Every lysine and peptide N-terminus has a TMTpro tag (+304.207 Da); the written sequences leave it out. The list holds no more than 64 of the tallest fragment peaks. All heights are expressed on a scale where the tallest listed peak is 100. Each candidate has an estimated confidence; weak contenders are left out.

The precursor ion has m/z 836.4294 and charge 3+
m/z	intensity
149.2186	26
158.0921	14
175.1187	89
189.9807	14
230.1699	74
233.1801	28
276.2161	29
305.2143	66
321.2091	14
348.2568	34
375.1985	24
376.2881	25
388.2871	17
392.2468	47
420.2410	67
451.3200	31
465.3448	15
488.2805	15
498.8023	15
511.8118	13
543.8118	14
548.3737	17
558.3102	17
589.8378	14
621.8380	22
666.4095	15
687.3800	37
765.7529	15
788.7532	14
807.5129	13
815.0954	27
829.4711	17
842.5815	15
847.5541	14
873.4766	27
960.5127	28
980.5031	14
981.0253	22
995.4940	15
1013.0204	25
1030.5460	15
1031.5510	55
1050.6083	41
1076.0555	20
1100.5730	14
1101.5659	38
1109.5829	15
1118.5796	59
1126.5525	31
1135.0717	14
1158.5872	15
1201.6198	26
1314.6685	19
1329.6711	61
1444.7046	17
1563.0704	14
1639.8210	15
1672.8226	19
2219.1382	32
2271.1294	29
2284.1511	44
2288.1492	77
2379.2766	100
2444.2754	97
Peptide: DM(ox)KDQM(ox)SASSVQALAER (99%)
Modified residues: oxidation on M2 and oxidation on M6 | Chemical formula: C90[13C]14H177N25[15N]4O37S2 | Precursor error: +0.4 ppm | Explained intensity: 41% | Bonds covered: 10 of 16 | Protein match: Syntaxin-6 (Stx6, Q9JKK1) | Protein positions: 101-117 | Taxon: Mus musculus
Fragment matches:
158.0921  y1-NH3
175.1187  y1
305.2143  tag ion
375.1985  y3
392.2468  a1
420.2410  b1
488.2805  y4
621.8380  b5++
687.3800  y6
815.0954  precursor-CH4SO+++
873.4766  y8
960.5127  y9
1031.5510  y10
1050.6083  b4-CH4SO
1100.5730  y11-H2O
1101.5659  y11-NH3
1118.5796  y11
1158.5872  b16-NH3++
1201.6198  y12-CH4SO
1329.6711  y13-CH4SO
1444.7046  y14-CH4SO

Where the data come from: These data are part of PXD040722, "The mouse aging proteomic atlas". Taxonomy: Mus musculus. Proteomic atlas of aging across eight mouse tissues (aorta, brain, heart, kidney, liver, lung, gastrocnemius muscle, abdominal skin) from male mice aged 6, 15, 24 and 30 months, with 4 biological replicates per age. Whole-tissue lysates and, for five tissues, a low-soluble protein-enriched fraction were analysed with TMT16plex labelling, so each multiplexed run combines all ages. Conditions of this sample: strain: C57BL/6J; genotype: wild type; mixed in run: ages 6, 15, 24 and 30 months. Peptides were produced with trypsin as the protease. MS/MS acquired on Orbitrap Fusion Lumos.